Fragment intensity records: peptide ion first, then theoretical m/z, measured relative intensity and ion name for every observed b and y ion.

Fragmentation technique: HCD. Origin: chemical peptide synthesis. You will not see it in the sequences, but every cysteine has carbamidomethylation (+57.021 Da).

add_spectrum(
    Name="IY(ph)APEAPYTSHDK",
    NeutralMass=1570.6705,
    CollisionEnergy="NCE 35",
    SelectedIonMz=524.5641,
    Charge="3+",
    m_z=np.array([147.113, 262.140, 357.121, 399.199, 424.201, 428.158, 486.231, 524.241, 587.278, 654.253, 725.291, 750.342, 847.394]),
    height=np.array([280, 250, 580, 260, 310, 1000, 210, 440, 520, 450, 170, 620, 450]),
    ann=["y1", "y2", "b2", "y3", "y7++", "b3", "y4", "y9++", "y5", "b5", "b6", "y6", "y7"]
)

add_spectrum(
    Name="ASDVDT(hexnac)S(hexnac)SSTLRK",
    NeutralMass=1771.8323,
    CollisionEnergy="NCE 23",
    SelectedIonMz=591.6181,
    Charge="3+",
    m_z=np.array([159.076, 274.103, 373.172, 488.199, 700.841, 750.375, 807.889, 851.405]),
    height=np.array([440, 250, 100, 130, 420, 550, 1000, 320]),
    ann=["b2", "b3", "b4", "b5", "y9++", "y10++", "y11++", "y12++"]
)

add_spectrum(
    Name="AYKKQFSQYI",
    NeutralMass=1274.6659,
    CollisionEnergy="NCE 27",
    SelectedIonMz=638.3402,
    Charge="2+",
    m_z=np.array([132.102, 235.108, 295.165, 423.224, 491.261, 510.256, 521.290, 572.793, 602.822, 619.356, 766.425, 853.457, 913.478, 981.515, 1041.573, 1144.579]),
    height=np.array([124, 320, 1000, 93, 268, 93, 402, 763, 206, 278, 330, 196, 505, 876, 402, 93]),
    ann=["y1", "b2", "y2", "y3", "b8++", "y4", "y8++", "b9++", "y9++", "b5", "b6", "b7", "y7", "b8", "y8", "b9"]
)

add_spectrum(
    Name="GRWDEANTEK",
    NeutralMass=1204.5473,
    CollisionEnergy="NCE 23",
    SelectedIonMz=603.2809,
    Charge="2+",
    m_z=np.array([147.113, 214.130, 276.155, 377.203, 415.183, 465.707, 491.246, 515.236, 530.228, 562.283, 644.279, 691.326, 806.353, 829.359, 930.406, 992.432, 1059.449]),
    height=np.array([710, 220, 260, 220, 70, 170, 70, 610, 80, 310, 450, 530, 70, 430, 400, 180, 1000]),
    ann=["y1", "b2", "y2", "y3", "b7++", "b8++", "y4", "b4", "b9++", "y5", "b5", "y6", "y7", "b7", "b8", "y8", "b9"]
)

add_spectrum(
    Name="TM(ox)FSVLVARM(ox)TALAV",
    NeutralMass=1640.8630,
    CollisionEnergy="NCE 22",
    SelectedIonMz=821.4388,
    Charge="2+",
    m_z=np.array([189.123, 249.090, 302.207, 396.159, 474.292, 483.191, 582.259, 635.320, 670.839, 695.343, 727.381, 762.899, 777.429, 794.412, 848.466, 865.449, 947.534, 1021.550, 1060.618, 1159.687, 1168.585, 1246.719, 1269.633, 1340.670, 1393.787, 1453.754]),
    height=np.array([90, 130, 120, 90, 20, 40, 60, 120, 610, 80, 970, 1000, 100, 60, 200, 30, 150, 40, 170, 50, 30, 40, 50, 160, 80, 40]),
    ann=["y2", "b2", "y3", "b3", "y5", "b4", "b5", "b11++", "b12++", "b6", "b13++", "b14++", "y7", "b7", "y8", "b8", "y9", "b9", "y10", "y11", "b10", "y12", "b11", "b12", "y13", "b13"]
)

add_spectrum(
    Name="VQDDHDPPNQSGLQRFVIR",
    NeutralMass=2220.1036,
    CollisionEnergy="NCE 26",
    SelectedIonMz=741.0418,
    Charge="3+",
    m_z=np.array([175.119, 228.134, 343.161, 458.188, 595.247, 707.899, 710.274, 756.426, 813.939, 882.469, 939.982, 997.496, 1024.003]),
    height=np.array([30, 50, 10, 20, 50, 10, 300, 1000, 70, 50, 40, 110, 20]),
    ann=["y1", "b2", "b3", "b4", "b5", "y12++", "b6", "y13++", "y14++", "y15++", "y16++", "y17++", "b18++"]
)

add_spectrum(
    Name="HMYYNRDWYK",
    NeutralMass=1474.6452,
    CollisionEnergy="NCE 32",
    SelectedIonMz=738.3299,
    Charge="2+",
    m_z=np.array([147.113, 269.107, 310.176, 432.170, 490.706, 496.255, 583.745, 665.277, 669.800, 767.383, 865.377, 881.426, 980.404, 1044.490, 1166.484, 1207.553, 1338.594]),
    height=np.array([240, 910, 120, 120, 150, 90, 80, 80, 110, 40, 50, 90, 210, 260, 70, 1000, 460]),
    ann=["y1", "b2", "y2", "b3", "b7++", "y3", "b8++", "b9++", "y9++", "y5", "b6", "y6", "b7", "y7", "b8", "y8", "y9"]
)

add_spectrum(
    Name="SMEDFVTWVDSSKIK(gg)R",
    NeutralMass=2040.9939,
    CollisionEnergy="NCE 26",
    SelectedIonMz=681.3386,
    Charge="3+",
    m_z=np.array([175.119, 219.080, 348.122, 416.754, 463.149, 474.267, 523.801, 610.218, 616.841, 667.365, 709.286, 716.899, 790.433, 832.500, 847.947, 912.468, 947.527, 977.988, 1046.595, 1232.675, 1333.722]),
    height=np.array([20, 180, 50, 10, 40, 10, 30, 20, 80, 240, 10, 180, 160, 20, 370, 1000, 40, 20, 30, 20, 20]),
    ann=["y1", "b2", "b3", "y6++", "b4", "y7++", "y8++", "b5", "y9++", "y10++", "b6", "y11++", "y12++", "y6", "y13++", "y14++", "y7", "y15++", "y8", "y9", "y10"]
)

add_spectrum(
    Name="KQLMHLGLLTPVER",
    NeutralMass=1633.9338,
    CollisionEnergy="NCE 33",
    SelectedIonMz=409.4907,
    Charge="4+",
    m_z=np.array([175.119, 250.645, 251.146, 257.161, 304.162, 319.676, 370.245, 376.218, 403.230, 404.729, 461.271, 500.283, 517.813, 568.336, 601.330, 638.344, 666.397, 751.428, 808.450, 921.534]),
    height=np.array([600, 620, 170, 20, 330, 120, 30, 80, 570, 690, 480, 1000, 80, 10, 20, 110, 10, 20, 70, 60]),
    ann=["y1", "y4++", "b4++", "b2", "y2", "b5++", "b3", "b6++", "y3", "b7++", "b8++", "y4", "b9++", "b10++", "y5", "b5", "b12++", "b6", "b7", "b8"]
)

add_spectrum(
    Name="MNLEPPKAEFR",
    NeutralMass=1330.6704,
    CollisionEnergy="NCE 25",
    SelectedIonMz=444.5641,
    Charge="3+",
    m_z=np.array([246.091, 322.187, 359.175, 374.211, 422.737, 451.230, 487.259, 522.267, 543.801, 600.822, 650.362, 747.415, 844.468, 973.510]),
    height=np.array([130, 70, 30, 60, 1000, 10, 60, 50, 160, 450, 20, 50, 160, 20]),
    ann=["b2", "y2", "b3", "y6++", "y7++", "y3", "y8++", "y4", "y9++", "y10++", "y5", "y6", "y7", "y8"]
)

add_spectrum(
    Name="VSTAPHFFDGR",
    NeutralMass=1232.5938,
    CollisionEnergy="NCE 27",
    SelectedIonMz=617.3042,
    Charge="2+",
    m_z=np.array([175.119, 187.108, 232.140, 288.155, 359.193, 389.685, 438.212, 473.730, 494.236, 524.254, 567.770, 641.304, 740.373, 778.363, 875.416, 946.453, 1002.468, 1047.501, 1134.533]),
    height=np.array([180, 110, 450, 90, 60, 100, 600, 160, 100, 280, 370, 170, 50, 140, 1000, 100, 250, 130, 50]),
    ann=["y1", "b2", "y2", "b3", "b4", "y6++", "y7++", "y8++", "y4", "y9++", "y10++", "y5", "b7", "y6", "y7", "y8", "b9", "y9", "y10"]
)

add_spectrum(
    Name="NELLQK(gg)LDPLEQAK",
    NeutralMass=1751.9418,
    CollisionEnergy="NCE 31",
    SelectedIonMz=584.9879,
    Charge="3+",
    m_z=np.array([147.113, 218.150, 244.093, 343.198, 346.208, 357.177, 400.711, 420.732, 470.261, 475.251, 534.788, 578.322, 588.335, 642.351, 685.388, 698.893, 755.435, 800.415, 819.957, 840.457, 913.499, 1068.568, 1155.637]),
    height=np.array([50, 40, 410, 430, 80, 280, 30, 20, 70, 140, 10, 100, 100, 90, 1000, 170, 140, 370, 30, 50, 190, 30, 70]),
    ann=["y1", "y2", "b2", "y6++", "y3", "b3", "y7++", "b6++", "b4", "y4", "b8++", "y9++", "y5", "y10++", "y6", "y11++", "y12++", "y7", "y13++", "b6", "y8", "b8", "y9"]
)

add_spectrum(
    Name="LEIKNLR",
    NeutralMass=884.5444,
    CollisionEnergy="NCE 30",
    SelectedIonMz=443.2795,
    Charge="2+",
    m_z=np.array([175.119, 243.134, 265.674, 288.203, 322.216, 356.218, 386.737, 402.246, 530.341, 643.425, 772.468]),
    height=np.array([141, 586, 81, 51, 465, 30, 172, 394, 727, 1000, 252]),
    ann=["y1", "b2", "y4++", "y2", "y5++", "b3", "y6++", "y3", "y4", "y5", "y6"]
)

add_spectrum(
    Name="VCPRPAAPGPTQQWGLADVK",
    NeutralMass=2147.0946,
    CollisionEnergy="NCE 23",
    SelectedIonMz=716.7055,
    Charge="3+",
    m_z=np.array([147.113, 246.181, 260.106, 361.208, 376.697, 425.224, 432.245, 453.734, 458.748, 502.261, 513.260, 522.777, 545.329, 552.785, 602.351, 616.814, 621.828, 680.843, 681.350, 698.865, 734.383, 752.387, 773.883, 788.430, 802.394, 818.428, 858.936, 894.454, 906.461, 916.489, 945.005, 951.968, 1001.502, 1025.020, 1044.547, 1104.562, 1145.595, 1232.620, 1242.648, 1299.669]),
    height=np.array([49, 148, 469, 74, 25, 25, 74, 62, 12, 49, 37, 12, 37, 74, 247, 74, 247, 198, 210, 605, 25, 642, 123, 309, 49, 37, 37, 49, 247, 185, 1000, 86, 25, 12, 74, 49, 49, 12, 37, 37]),
    ann=["y1", "y2", "b2", "y3", "b7++", "b8++", "y4", "b9++", "y8++", "b10++", "b4", "y9++", "y5", "b11++", "y6", "b12++", "y11++", "b13++", "b6", "y13++", "y14++", "b7", "b14++", "y7", "b15++", "y16++", "b16++", "b17++", "b9", "y8", "y18++", "b18++", "b19++", "y19++", "y9", "b11", "y10", "b12", "y11", "y12"]
)